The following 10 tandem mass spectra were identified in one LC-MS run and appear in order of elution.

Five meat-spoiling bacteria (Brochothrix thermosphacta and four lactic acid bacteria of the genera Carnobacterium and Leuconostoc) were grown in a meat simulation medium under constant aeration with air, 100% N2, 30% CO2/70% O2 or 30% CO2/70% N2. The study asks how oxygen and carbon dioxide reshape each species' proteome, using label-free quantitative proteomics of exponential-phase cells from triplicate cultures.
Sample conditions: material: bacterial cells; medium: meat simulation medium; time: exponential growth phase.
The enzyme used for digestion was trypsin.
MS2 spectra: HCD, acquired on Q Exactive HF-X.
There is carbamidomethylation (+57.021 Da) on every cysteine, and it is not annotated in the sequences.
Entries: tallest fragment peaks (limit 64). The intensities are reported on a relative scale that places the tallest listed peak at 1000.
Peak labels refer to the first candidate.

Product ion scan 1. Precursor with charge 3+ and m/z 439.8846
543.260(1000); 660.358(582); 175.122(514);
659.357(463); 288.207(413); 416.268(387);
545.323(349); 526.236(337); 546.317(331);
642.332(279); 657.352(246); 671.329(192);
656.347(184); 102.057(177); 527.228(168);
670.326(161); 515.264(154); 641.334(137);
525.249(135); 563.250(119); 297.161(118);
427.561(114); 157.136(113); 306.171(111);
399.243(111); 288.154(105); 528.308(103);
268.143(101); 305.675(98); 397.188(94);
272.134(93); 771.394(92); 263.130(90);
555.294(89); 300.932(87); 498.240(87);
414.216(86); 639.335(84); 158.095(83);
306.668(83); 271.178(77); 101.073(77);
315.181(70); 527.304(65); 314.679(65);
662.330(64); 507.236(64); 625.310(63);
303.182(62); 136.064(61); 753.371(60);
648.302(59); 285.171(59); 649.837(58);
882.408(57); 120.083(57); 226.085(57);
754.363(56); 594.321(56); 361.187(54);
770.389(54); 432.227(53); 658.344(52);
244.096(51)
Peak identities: 101.073 imm(Q), 102.057 imm(E), 120.083 imm(F), 157.136 a2, 158.095 y1-NH3, 175.122 y1, 271.178 a3, 285.171 y2-H2O, 303.182 y2, 414.216 y3-H2O, 432.227 y3, 648.302 y5, 753.371 b7-H2O, 754.363 b7-NH3, 771.394 b7, 882.408 y7
Proposed peptide: ALNHSFTDEQR
How sure: almost certain
Modifications: none; Chemical formula: C55H84N18O20; Calculated mass: 1316.6109 Da; Mass error: +15.9 ppm; Bonds covered: 6 of 10

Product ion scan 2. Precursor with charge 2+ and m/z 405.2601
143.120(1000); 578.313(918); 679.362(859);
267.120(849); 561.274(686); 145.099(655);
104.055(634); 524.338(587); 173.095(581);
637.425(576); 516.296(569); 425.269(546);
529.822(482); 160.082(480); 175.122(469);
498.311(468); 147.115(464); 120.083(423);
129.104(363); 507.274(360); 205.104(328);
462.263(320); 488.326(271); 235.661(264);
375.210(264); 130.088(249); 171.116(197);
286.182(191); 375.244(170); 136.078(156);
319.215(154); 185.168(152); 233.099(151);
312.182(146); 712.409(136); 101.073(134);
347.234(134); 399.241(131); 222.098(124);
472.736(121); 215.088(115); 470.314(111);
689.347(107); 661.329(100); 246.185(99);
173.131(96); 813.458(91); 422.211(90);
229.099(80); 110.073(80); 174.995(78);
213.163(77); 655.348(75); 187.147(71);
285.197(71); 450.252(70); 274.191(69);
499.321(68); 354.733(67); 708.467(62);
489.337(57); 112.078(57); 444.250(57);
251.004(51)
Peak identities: 110.073 imm(H), 145.099 a2, 173.095 b2, 175.122 y1, 286.182 b3, 312.182 y2, 319.215 y5²⁺, 354.733 y6²⁺, 425.269 y3, 524.338 y4, 637.425 y5, 708.467 y6
Proposed peptide: TALVIHR
How sure: almost certain
Modifications: none; Chemical formula: C36H64N12O9; Calculated mass: 808.4919 Da; Mass error: +16.9 ppm; Bonds covered: 6 of 6

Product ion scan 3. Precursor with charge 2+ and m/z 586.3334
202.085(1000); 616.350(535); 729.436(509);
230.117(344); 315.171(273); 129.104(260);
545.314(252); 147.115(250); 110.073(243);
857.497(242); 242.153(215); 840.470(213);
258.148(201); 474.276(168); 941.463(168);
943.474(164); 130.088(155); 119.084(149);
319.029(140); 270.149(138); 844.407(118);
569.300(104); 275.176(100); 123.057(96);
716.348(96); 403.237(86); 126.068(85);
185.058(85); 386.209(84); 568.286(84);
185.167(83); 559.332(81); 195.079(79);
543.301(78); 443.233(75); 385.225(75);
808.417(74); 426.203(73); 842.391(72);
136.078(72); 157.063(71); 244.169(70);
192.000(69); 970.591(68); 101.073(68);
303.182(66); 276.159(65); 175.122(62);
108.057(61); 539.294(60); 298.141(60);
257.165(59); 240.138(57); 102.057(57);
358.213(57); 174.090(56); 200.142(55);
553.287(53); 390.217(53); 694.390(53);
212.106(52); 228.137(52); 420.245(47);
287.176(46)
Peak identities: 101.073 imm(Q), 129.104 y1-H2O, 130.088 y1-NH3, 147.115 y1, 174.090 a2, 185.058 b2-NH3, 200.142 int. NI-CO, 202.085 b2, 228.137 int. NI, 242.153 int. IQ, 257.165 y2-H2O, 258.148 y2-NH3, 275.176 y2, 287.176 a3, 298.141 b3-NH3, 315.171 b3, 385.225 y3-H2O, 386.209 y3-NH3, 403.237 y3, 426.203 b4-NH3, 443.233 b4, 474.276 y4, 539.294 b5-NH3, 545.314 y5, 616.350 y6, 729.436 y7, 840.470 y8-NH3, 857.497 y8, 970.591 y9
Proposed peptide: SNIQLAAAQQK
How sure: almost certain
Modifications: none; Chemical formula: C49H86N16O17; Calculated mass: 1170.6357 Da; Mass error: +14.1 ppm; Bonds covered: 9 of 10
Probable co-eluting peptide: TQVQYYGTGR [z=2] - 175.122 y1, 230.117 b2, 390.217 y4, 716.348 y6, 844.407 y7, 943.474 y8

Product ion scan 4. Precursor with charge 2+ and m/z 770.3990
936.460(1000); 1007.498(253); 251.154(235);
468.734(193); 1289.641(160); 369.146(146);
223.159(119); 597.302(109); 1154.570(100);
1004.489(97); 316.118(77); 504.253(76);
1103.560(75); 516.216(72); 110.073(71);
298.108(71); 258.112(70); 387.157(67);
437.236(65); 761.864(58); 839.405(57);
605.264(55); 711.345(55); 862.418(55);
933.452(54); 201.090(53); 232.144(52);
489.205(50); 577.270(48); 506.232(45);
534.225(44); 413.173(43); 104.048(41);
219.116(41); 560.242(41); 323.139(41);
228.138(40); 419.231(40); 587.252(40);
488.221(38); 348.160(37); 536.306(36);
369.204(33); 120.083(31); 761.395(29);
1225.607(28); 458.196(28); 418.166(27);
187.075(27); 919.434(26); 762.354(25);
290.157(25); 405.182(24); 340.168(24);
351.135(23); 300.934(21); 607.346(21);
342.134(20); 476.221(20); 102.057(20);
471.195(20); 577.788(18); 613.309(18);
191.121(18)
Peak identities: 102.057 imm(E), 110.073 imm(H), 223.159 a2, 251.154 b2, 437.236 b3, 536.306 b4, 607.346 b5, 761.395 prec-H2O²⁺, 862.418 y9, 933.452 y10, 1004.489 y11, 1103.560 y12, 1289.641 y13
Proposed peptide: HLWVAAGSENAAGTR
How sure: highly likely
Modifications: none; Chemical formula: C66H102N22O21; Calculated mass: 1538.7590 Da; Mass error: +15.9 ppm; Bonds covered: 5 of 14
Probable co-eluting peptide: EGEAFAPGANPMHGR [z=2] - 187.075 b2, 232.144 y2, 316.118 b3, 369.204 y3, 387.157 b4, 534.225 b5, 597.302 y5, 605.264 b6, 711.345 y6, 839.405 y8, 936.460 y9, 1007.498 y10, 1154.570 y11, 1225.607 y12

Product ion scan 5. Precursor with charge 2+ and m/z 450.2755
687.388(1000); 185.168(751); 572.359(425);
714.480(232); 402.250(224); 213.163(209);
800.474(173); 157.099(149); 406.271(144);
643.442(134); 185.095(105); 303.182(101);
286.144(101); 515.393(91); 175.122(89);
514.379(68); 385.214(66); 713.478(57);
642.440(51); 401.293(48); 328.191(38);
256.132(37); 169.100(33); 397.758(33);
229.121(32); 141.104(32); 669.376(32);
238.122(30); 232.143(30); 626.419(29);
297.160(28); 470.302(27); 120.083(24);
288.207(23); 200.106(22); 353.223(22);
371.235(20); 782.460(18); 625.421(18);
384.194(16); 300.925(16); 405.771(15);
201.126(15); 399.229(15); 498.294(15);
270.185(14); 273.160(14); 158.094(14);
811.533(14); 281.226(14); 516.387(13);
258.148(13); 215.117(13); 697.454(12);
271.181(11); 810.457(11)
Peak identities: 158.094 y1-NH3, 175.122 y1, 185.168 a2, 201.126 int. LD-CO, 213.163 b2, 215.117 y2-NH3, 229.121 int. LD, 232.143 y2, 270.185 int. GLV, 286.144 int. LDG, 303.182 y3, 328.191 b3, 385.214 b4, 399.229 int. LDGL, 402.250 y4, 572.359 y6, 669.376 y7-H2O, 687.388 y7, 782.460 y8-H2O, 800.474 y8
Proposed peptide: VLDGLVAGR
How sure: almost certain
Modifications: none; Chemical formula: C39H70N12O12; Calculated mass: 898.5236 Da; Mass error: +14.2 ppm; Bonds covered: 8 of 8
Probable co-eluting peptide: SPAQIILR [z=2] - 185.095 b2, 256.132 b3, 288.207 y2, 384.194 b4, 401.293 y3, 514.379 y4, 642.440 y5, 713.478 y6

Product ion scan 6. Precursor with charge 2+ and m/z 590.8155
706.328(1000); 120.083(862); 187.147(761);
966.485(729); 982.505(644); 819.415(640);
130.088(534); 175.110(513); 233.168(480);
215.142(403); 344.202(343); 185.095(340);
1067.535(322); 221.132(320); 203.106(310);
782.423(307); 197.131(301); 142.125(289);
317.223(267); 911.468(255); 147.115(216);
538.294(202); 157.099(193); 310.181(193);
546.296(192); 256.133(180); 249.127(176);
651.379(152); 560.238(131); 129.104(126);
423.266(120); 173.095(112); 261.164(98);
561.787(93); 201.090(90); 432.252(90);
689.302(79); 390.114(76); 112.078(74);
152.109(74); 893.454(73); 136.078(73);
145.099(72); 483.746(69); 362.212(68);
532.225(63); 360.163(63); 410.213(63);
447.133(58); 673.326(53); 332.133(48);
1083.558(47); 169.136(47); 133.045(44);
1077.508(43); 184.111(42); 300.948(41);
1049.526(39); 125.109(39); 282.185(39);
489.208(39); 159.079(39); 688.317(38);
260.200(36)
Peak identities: 120.083 imm(F), 129.104 y1-H2O, 130.088 y1-NH3, 133.045 imm(C(cam)), 147.115 y1, 187.147 a2, 197.131 b2-H2O, 215.142 b2, 221.132 int. TF-CO, 233.168 int. FI-CO, 249.127 int. TF, 260.200 y2, 261.164 int. FI, 317.223 y3, 344.202 b3-H2O, 362.212 b3, 390.114 int. CND, 410.213 y7²⁺, 432.252 y4, 447.133 int. CNDG, 483.746 y8²⁺, 546.296 y5, 688.317 y6-H2O, 689.302 y6-NH3, 706.328 y6, 819.415 y7, 966.485 y8, 1049.526 y9-H2O, 1067.535 y9
Proposed peptide: ITFICNDGLK
How sure: almost certain
Modifications: only the fixed ones; Chemical formula: C52H85N13O16S; Calculated mass: 1179.5958 Da; Mass error: +17.5 ppm; Bonds covered: 9 of 9

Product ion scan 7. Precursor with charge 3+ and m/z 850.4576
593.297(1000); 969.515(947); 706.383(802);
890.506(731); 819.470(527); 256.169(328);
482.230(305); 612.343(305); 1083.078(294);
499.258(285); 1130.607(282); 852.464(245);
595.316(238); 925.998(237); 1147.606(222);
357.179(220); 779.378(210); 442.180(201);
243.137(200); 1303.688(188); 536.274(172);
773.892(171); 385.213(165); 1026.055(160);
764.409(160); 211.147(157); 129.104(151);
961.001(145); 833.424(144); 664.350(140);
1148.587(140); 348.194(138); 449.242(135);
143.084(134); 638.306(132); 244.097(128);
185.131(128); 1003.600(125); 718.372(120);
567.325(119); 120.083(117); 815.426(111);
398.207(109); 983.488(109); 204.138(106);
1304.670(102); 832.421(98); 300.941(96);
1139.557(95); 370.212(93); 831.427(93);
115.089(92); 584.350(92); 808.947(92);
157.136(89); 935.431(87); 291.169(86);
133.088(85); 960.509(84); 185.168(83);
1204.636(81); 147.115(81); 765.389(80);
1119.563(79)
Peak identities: 115.089 a2, 120.083 imm(F), 129.104 y1-H2O, 143.084 b2, 147.115 y1, 157.136 int. AI-CO, 185.131 int. AI, 204.138 y2, 243.137 int. IE, 244.097 int. EN, 256.169 b3, 291.169 y3, 348.194 y4, 357.179 int. IEN, 385.213 b4, 449.242 y5, 482.230 b5-NH3, 499.258 b5, 536.274 y6, 584.350 a6, 593.297 y7, 595.316 b6-NH3, 612.343 b6, 706.383 y8, 773.892 b15²⁺, 808.947 y17²⁺, 819.470 y9, 852.464 y18²⁺, 890.506 y10, 925.998 y19²⁺, 960.509 y20-H2O²⁺, 961.001 y20-NH3²⁺, 969.515 y20²⁺, 1003.600 y11, 1026.055 y21²⁺, 1083.078 y22²⁺, 1147.606 y23²⁺, 1303.688 b13
Proposed peptide: AAIENISFSANKGDQIAIIGSTGSGK
How sure: almost certain
Modifications: none; Chemical formula: C109H181N31O39; Calculated mass: 2548.3133 Da; Mass error: +14.8 ppm; Bonds covered: 20 of 25

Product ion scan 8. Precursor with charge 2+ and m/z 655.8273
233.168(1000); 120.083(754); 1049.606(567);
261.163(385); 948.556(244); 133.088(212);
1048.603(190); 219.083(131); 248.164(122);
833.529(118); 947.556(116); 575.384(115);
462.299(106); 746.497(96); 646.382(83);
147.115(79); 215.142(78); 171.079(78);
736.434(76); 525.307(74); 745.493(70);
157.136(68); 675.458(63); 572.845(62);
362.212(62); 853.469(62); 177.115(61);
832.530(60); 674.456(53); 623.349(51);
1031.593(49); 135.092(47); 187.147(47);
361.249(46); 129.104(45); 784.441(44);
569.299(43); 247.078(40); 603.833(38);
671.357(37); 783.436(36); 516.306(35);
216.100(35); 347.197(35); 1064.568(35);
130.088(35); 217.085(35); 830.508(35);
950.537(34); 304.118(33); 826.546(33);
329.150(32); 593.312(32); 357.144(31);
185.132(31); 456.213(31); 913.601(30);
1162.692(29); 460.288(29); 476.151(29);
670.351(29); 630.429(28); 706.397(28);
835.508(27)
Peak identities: 129.104 y1-H2O, 130.088 y1-NH3, 147.115 y1, 219.083 a2, 247.078 b2, 347.197 y3, 476.151 b4, 623.349 y5, 736.434 y6, 835.508 y7, 950.537 y8, 1064.568 y9
Proposed peptide: DMNDVIYLAEK
How sure: highly likely
Modifications: none; Chemical formula: C57H91N13O20S; Calculated mass: 1309.6224 Da; Mass error: +13.5 ppm; Bonds covered: 7 of 10
Probable co-eluting peptide: FLTNSAVLTITK [z=2] - 248.164 y2, 261.163 b2, 361.249 y3, 362.212 b3, 462.299 y4, 575.384 y5, 674.456 y6, 745.493 y7, 832.530 y8

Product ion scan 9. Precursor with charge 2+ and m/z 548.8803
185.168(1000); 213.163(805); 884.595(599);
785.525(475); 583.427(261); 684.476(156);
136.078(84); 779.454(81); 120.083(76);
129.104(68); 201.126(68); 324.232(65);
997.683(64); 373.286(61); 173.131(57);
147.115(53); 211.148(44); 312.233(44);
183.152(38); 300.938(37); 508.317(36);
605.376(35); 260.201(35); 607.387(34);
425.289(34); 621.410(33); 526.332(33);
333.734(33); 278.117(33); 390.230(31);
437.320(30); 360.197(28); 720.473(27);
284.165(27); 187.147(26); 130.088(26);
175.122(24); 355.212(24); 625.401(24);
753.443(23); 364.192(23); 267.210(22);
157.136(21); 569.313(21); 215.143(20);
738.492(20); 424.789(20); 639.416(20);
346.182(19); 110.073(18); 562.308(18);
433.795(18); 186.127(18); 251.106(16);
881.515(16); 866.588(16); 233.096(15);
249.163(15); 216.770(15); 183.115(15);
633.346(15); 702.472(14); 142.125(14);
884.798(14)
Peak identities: 129.104 y1-H2O, 130.088 y1-NH3, 147.115 y1, 173.131 int. VT-CO, 183.115 int. VT-H2O, 183.152 int. PL-CO, 185.168 a2, 201.126 int. VT, 211.148 int. PL, 213.163 b2, 260.201 y2, 312.233 b3, 324.232 int. PLL, 333.734 y6-H2O²⁺, 373.286 y3, 433.795 y8-H2O²⁺, 437.320 int. PLLL, 583.427 y5, 684.476 y6, 785.525 y7, 866.588 y8-H2O, 884.595 y8, 997.683 y9
Proposed peptide: VLVTTPLLLK
How sure: almost certain
Modifications: none; Chemical formula: C53H97N11O13; Calculated mass: 1095.7267 Da; Mass error: +17.6 ppm; Bonds covered: 8 of 9

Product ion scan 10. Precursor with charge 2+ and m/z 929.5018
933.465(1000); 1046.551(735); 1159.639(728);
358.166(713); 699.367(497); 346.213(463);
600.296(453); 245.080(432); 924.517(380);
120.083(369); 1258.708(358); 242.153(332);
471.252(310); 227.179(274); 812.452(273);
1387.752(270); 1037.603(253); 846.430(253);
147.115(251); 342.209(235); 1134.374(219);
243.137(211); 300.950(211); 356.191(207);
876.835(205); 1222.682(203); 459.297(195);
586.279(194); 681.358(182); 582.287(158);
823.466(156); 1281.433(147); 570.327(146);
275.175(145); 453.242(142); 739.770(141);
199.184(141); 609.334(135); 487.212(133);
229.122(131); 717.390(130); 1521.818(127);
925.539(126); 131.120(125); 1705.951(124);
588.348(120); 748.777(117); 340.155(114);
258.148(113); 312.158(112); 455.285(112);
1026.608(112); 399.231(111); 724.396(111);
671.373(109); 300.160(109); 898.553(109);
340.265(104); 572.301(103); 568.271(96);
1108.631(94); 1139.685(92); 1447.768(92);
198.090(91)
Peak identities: 147.115 y1, 199.184 int. IL-CO, 227.179 int. IL, 229.122 int. DI, 243.137 int. LE, 245.080 b2, 258.148 y2-NH3, 275.175 y2, 340.155 b3-H2O, 342.209 int. DIL, 346.213 y3, 358.166 b3, 453.242 b4-H2O, 459.297 y4, 471.252 b4, 570.327 y5-H2O, 572.301 a5, 582.287 b5-H2O, 588.348 y5, 600.296 b5, 671.373 a6, 681.358 b6-H2O, 699.367 b6, 717.390 y6, 812.452 b7, 846.430 y7, 925.539 b8, 933.465 y8, 1046.551 y9, 1159.639 y10, 1258.708 y11, 1387.752 y12
Proposed peptide: EDILEVLISEEEIAQK
How sure: almost certain
Modifications: none; Chemical formula: C81H136N18O31; Calculated mass: 1856.9619 Da; Mass error: +14.6 ppm; Bonds covered: 14 of 15
Probable co-eluting peptide: DFEHEMDDDFNTANAITTLYDLAK [z=3] - 609.334 y5, 823.466 y7, 924.517 y8, 1037.603 y9, 1222.682 y11